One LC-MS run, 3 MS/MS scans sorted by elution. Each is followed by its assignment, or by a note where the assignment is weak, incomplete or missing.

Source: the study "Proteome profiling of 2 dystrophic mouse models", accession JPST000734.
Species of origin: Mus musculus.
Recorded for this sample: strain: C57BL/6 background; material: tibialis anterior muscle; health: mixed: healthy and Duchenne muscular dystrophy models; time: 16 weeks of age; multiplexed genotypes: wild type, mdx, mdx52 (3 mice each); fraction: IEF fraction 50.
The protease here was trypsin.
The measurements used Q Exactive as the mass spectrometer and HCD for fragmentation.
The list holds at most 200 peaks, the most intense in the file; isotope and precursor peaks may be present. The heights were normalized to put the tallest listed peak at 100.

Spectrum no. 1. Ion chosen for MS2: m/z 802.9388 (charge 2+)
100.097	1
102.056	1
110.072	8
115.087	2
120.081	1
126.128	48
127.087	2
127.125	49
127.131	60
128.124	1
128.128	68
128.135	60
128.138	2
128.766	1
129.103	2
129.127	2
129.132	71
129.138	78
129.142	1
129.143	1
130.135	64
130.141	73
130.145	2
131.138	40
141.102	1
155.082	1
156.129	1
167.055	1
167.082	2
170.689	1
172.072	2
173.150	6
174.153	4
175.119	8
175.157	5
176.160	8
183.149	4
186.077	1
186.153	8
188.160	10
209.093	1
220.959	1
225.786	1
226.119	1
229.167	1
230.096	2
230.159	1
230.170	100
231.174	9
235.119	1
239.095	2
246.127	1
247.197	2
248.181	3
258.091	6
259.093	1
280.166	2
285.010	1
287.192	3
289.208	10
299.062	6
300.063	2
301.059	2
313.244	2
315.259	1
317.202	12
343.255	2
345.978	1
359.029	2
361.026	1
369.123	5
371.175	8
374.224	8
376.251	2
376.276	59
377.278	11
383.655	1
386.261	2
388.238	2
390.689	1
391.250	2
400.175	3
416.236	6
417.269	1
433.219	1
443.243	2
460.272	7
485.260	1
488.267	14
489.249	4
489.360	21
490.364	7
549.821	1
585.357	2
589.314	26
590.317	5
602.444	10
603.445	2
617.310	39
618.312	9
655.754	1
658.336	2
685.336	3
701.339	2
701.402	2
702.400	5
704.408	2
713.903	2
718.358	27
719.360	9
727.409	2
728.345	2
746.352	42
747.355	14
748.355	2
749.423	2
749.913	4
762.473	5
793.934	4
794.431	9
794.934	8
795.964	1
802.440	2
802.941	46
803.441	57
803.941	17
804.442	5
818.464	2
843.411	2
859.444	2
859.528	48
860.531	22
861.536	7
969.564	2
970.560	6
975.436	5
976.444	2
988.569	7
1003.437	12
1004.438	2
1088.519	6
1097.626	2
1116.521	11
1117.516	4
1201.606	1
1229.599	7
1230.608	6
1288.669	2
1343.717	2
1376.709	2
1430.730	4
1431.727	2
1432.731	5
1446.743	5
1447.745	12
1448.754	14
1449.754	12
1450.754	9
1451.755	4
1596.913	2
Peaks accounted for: [(102.056, "imm. E"), (126.128, "tag reporter"), (127.125, "tag reporter"), (127.131, "tag reporter"), (128.124, "tag reporter"), (128.128, "tag reporter"), (128.135, "tag reporter"), (128.138, "tag reporter"), (129.127, "tag reporter"), (129.132, "tag reporter"), (129.138, "tag reporter"), (129.142, "tag reporter"), (129.143, "tag reporter"), (130.135, "tag reporter"), (130.141, "tag reporter"), (130.145, "tag reporter"), (131.138, "tag reporter"), (172.072, "GN internal"), (230.096, "PC(+57.02)-CO internal"), (230.170, "cleaved tag"), (231.174, "cleaved tag M+1"), (258.091, "PC(+57.02) internal"), (259.093, "EE internal"), (289.208, "a(1)"), (317.202, "b(1)"), (371.175, "PC(+57.02)L internal"), (374.224, "b(2)"), (376.276, "y(1)"), (377.278, "y(1) M+1"), (460.272, "a(3)"), (488.267, "b(3)"), (489.360, "y(2)"), (490.364, "y(2) M+1"), (589.314, "a(4)"), (590.317, "a(4) M+1"), (602.444, "y(3)"), (603.445, "y(3) M+1"), (617.310, "b(4)"), (618.312, "b(4) M+1"), (718.358, "a(5)"), (719.360, "a(5) M+1"), (728.345, "b(5)-H2O"), (746.352, "b(5)"), (747.355, "b(5) M+1"), (748.355, "b(5) M+2"), (762.473, "y(4)"), (793.934, "precursor-H2O^2+"), (794.431, "precursor-NH3^2+"), (794.934, "precursor-NH3^2+ M+1"), (802.941, "precursor^2+"), (803.441, "precursor^2+ M+1"), (803.941, "precursor^2+ M+2"), (804.442, "precursor^2+ M+3"), (843.411, "b(6)"), (859.528, "y(5)"), (860.531, "y(5) M+1"), (861.536, "y(5) M+2"), (970.560, "y(6)-H2O"), (975.436, "a(7)"), (976.444, "a(7) M+1"), (988.569, "y(6)"), (1003.437, "b(7)"), (1004.438, "b(7) M+1"), (1088.519, "a(8)"), (1116.521, "b(8)"), (1117.516, "b(8) M+1"), (1201.606, "a(9)"), (1229.599, "b(9)"), (1230.608, "b(9) M+1"), (1288.669, "y(9)")]
Proposed sequence: (+229.16)-SGNEEPC(+57.02)LLK(+229.16) (confidence 0.99)
Error: -0.9 ppm; Stretches of unproven order: none

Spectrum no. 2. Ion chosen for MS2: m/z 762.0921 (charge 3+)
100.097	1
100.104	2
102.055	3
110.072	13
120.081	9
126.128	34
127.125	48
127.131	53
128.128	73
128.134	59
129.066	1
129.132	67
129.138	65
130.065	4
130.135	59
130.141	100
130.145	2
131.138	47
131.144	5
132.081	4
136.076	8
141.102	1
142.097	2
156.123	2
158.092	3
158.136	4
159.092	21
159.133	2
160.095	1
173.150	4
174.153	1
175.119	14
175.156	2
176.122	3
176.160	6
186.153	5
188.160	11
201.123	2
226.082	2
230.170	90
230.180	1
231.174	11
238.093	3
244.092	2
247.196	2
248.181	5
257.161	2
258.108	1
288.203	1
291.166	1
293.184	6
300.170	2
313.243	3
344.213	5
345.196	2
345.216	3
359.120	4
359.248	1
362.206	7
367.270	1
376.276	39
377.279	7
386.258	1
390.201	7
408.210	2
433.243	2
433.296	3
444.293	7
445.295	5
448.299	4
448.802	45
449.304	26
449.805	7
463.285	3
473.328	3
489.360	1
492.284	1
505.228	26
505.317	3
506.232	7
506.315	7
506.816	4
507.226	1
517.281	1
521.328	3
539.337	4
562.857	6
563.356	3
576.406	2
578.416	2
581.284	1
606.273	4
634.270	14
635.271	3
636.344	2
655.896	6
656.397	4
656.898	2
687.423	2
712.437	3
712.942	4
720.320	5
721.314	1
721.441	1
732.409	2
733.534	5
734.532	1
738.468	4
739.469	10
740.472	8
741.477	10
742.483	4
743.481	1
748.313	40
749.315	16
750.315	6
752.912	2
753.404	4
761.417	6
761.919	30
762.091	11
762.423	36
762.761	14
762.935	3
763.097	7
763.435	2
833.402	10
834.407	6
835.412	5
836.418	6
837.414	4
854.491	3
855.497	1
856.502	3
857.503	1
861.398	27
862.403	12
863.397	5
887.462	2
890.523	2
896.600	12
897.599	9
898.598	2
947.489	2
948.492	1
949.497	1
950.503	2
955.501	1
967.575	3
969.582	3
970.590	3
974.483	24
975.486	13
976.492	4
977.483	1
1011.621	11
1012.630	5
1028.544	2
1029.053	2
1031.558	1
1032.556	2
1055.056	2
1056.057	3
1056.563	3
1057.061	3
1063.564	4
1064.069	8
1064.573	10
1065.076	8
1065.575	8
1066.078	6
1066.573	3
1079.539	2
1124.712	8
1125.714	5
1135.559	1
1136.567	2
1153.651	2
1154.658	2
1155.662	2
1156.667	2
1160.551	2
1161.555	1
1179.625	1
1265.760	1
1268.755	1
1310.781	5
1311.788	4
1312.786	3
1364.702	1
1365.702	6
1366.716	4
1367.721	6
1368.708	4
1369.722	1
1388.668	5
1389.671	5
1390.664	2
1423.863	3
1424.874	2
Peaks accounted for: [(102.055, "imm. E"), (126.128, "tag reporter"), (127.125, "tag reporter"), (127.131, "tag reporter"), (128.128, "tag reporter"), (128.134, "tag reporter"), (129.132, "tag reporter"), (129.138, "tag reporter"), (130.135, "tag reporter"), (130.141, "tag reporter"), (130.145, "tag reporter"), (131.138, "tag reporter"), (131.144, "tag reporter"), (136.076, "imm. Y"), (230.170, "cleaved tag"), (231.174, "cleaved tag M+1"), (345.196, "b(1)"), (359.248, "y(1)-NH3"), (367.270, "y(2)^2+"), (376.276, "y(1)"), (377.279, "y(1) M+1"), (448.802, "y(3)^2+"), (449.304, "y(3)^2+ M+1"), (449.805, "y(3)^2+ M+2"), (562.857, "y(5)^2+"), (563.356, "y(5)^2+ M+1"), (712.437, "y(8)^2+"), (712.942, "y(8)^2+ M+1"), (733.534, "y(2)"), (734.532, "y(2) M+1"), (762.091, "precursor^3+"), (833.402, "a(4)"), (834.407, "a(4) M+1"), (835.412, "a(4) M+2"), (861.398, "b(4)"), (862.403, "b(4) M+1"), (896.600, "y(3)"), (897.599, "y(3) M+1"), (898.598, "y(3) M+2"), (1124.712, "y(5)"), (1125.714, "y(5) M+1"), (1160.551, "b(7)"), (1161.555, "b(7) M+1"), (1388.668, "b(9)"), (1389.671, "b(9) M+1"), (1390.664, "b(9) M+2"), (1423.863, "y(8)"), (1424.874, "y(8) M+1")]
Proposed sequence: (+229.16)-N(+0.98)QC(+57.02)K(+100.02)EGLDIYK(+229.16)K(+229.16) (confidence 0.60); or (+229.16)-NQ(+0.98)C(+57.02)K(+100.02)EGLDIYK(+229.16)K(+229.16) (confidence 0.25)

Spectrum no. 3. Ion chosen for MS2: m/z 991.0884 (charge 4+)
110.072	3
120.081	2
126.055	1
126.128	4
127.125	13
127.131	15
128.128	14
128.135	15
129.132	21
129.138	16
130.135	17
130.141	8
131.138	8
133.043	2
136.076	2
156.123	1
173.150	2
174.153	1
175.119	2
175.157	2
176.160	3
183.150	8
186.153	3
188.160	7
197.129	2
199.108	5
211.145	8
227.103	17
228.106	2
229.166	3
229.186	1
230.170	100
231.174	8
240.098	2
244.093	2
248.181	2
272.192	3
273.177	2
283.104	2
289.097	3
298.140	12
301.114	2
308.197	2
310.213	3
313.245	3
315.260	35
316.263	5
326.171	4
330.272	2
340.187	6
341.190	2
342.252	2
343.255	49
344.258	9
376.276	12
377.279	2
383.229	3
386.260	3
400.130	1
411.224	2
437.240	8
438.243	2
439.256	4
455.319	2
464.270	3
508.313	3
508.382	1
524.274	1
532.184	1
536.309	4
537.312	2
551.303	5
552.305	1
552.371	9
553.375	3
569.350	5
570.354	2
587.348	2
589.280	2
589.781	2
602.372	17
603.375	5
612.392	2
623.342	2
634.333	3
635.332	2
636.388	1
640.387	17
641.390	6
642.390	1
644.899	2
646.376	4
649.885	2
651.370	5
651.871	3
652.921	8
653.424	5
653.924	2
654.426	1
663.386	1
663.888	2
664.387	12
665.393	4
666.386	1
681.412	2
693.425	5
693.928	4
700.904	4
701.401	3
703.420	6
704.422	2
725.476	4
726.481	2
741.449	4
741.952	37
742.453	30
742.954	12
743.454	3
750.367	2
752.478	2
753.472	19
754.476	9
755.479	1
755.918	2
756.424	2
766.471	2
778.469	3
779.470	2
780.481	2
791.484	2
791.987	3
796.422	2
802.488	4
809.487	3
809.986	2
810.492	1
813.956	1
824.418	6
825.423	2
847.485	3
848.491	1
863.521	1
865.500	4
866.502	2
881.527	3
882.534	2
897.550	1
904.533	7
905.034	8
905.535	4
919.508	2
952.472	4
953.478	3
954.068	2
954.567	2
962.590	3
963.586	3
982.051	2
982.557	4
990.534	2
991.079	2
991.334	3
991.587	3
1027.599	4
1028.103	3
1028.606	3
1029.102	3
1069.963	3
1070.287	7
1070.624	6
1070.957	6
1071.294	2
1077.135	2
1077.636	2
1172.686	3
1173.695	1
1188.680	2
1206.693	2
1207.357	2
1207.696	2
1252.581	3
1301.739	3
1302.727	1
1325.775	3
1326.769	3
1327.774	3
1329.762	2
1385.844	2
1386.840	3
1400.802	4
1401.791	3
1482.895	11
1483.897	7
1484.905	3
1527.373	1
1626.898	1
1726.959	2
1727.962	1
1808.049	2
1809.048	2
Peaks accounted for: [(126.128, "tag reporter"), (127.125, "tag reporter"), (127.131, "tag reporter"), (128.128, "tag reporter"), (128.135, "tag reporter"), (129.132, "tag reporter"), (129.138, "tag reporter"), (130.135, "tag reporter"), (130.141, "tag reporter"), (131.138, "tag reporter"), (183.150, "IP-CO internal"), (197.129, "VP internal"), (199.108, "TP internal"), (211.145, "IP internal"), (227.103, "PE internal"), (228.106, "PE internal M+1"), (230.170, "cleaved tag"), (231.174, "cleaved tag M+1"), (298.140, "PEA internal"), (308.197, "IPP internal"), (315.260, "a(1)"), (316.263, "a(1) M+1"), (326.171, "EVP internal"), (340.187, "PLE internal"), (341.190, "PLE internal M+1"), (343.255, "b(1)"), (344.258, "b(1) M+1"), (376.276, "y(1)"), (377.279, "y(1) M+1"), (411.224, "PEAI internal"), (437.240, "PPLE internal"), (438.243, "PPLE internal M+1"), (439.256, "PLEV internal"), (455.319, "PK(+229.16) internal"), (536.309, "PPLEV internal"), (537.312, "PPLEV internal M+1"), (552.371, "PPK(+229.16) internal"), (553.375, "PPK(+229.16) internal M+1"), (569.350, "b(3)"), (570.354, "b(3) M+1"), (602.372, "y(3)"), (603.375, "y(3) M+1"), (612.392, "a(4)"), (640.387, "b(4)"), (641.390, "b(4) M+1"), (642.390, "b(4) M+2"), (644.899, "y(7)^2+"), (652.921, "b(8)^2+"), (653.424, "b(8)^2+ M+1"), (653.924, "b(8)^2+ M+2"), (654.426, "b(8)^2+ M+3"), (681.412, "PK(+229.16)PE internal"), (693.425, "y(8)^2+"), (693.928, "y(8)^2+ M+1"), (703.420, "y(4)"), (704.422, "y(4) M+1"), (725.476, "a(5)"), (726.481, "a(5) M+1"), (741.952, "y(9)^2+"), (742.453, "y(9)^2+ M+1"), (742.954, "y(9)^2+ M+2"), (743.454, "y(9)^2+ M+3"), (753.472, "b(5)"), (754.476, "b(5) M+1"), (755.479, "b(5) M+2"), (778.469, "PPK(+229.16)PE internal"), (779.470, "PPK(+229.16)PE internal M+1"), (780.481, "PPK(+229.16)EV internal"), (791.484, "y(10)^2+"), (791.987, "y(10)^2+ M+1"), (802.488, "y(5)"), (809.487, "b(11)^2+"), (809.986, "b(11)^2+ M+1"), (810.492, "b(11)^2+ M+2"), (865.500, "PPK(+229.16)PES internal"), (866.502, "PPK(+229.16)PES internal M+1"), (881.527, "PPK(+229.16)EVT internal"), (882.534, "PPK(+229.16)EVT internal M+1"), (904.533, "y(12)^2+"), (905.034, "y(12)^2+ M+1"), (905.535, "y(12)^2+ M+2"), (954.068, "y(13)^2+"), (954.567, "y(13)^2+ M+1"), (1027.599, "b(15)^2+"), (1028.103, "b(15)^2+ M+1"), (1028.606, "b(15)^2+ M+2"), (1029.102, "b(15)^2+ M+3"), (1069.963, "y(23)^3+"), (1077.135, "b(16)^2+"), (1077.636, "b(16)^2+ M+1"), (1206.693, "y(27)^3+"), (1327.774, "b(21)-H2O^2+"), (1385.844, "y(8)"), (1386.840, "y(8) M+1"), (1482.895, "y(9)"), (1483.897, "y(9) M+1"), (1484.905, "y(9) M+2"), (1808.049, "y(12)"), (1809.048, "y(12) M+1")]
Proposed sequence: (+229.16)-IPEAIPPK(+229.16)PESPPLEVPEVPPK(+229.16)EVTPEK(+229.16) selected as M+1 (confidence 0.99)
Stretches of unproven order: P2-E3, P6-K8, P9-S11, P12-E15, P17-E18, K22-E23, P26-E27